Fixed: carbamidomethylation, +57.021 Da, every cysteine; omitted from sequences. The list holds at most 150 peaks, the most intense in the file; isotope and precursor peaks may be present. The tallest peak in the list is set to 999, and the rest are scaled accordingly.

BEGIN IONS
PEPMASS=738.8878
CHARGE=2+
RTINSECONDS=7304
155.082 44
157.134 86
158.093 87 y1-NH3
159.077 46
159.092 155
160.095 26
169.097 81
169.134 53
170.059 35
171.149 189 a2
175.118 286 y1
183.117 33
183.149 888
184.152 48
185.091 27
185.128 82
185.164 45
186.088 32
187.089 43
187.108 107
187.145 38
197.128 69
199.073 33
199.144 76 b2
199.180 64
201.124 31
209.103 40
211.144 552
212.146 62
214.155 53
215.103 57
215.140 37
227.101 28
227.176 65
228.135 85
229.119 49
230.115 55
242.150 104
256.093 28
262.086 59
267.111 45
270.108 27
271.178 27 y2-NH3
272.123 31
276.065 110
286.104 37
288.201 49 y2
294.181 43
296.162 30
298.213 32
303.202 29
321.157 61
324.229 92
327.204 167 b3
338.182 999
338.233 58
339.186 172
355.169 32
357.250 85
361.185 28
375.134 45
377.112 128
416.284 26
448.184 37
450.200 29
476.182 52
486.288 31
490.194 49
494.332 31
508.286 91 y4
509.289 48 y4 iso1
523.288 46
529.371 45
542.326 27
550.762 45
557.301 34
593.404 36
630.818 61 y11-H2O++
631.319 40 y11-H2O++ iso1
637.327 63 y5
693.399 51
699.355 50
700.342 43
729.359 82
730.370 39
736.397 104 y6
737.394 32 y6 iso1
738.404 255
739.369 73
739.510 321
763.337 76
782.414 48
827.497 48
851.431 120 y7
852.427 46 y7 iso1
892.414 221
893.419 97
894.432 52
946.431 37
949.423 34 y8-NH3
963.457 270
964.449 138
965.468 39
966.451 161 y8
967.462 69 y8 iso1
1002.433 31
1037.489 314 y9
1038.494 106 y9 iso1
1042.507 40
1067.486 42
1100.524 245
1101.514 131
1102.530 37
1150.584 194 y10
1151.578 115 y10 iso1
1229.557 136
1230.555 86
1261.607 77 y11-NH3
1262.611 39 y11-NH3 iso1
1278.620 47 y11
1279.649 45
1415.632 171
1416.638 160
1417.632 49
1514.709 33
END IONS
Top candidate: VVQLADDVEGYLR 99%
PTMs: none
Elemental formula: C65H105N17O22
Theoretical neutral mass: 1475.7620 Da
Precursor mass error: -0.7 ppm
Matched intensity: 23%
Cleavages seen: 10 of 12
From protein: 30S ribosomal protein S1 (rpsA, Q1LQG8)
Measured neutral mass: 1475.761 Da
Cleavage: one end was not made by the enzyme

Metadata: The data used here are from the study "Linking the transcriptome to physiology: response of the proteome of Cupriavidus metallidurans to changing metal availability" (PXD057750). The sample is from Cupriavidus metallidurans CH34. Recorded for this sample: medium: Tris-buffered mineral salt medium with sodium gluconate. Cleavage enzyme: trypsin. Fragmentation: HCD; instrument: Orbitrap Exploris 480.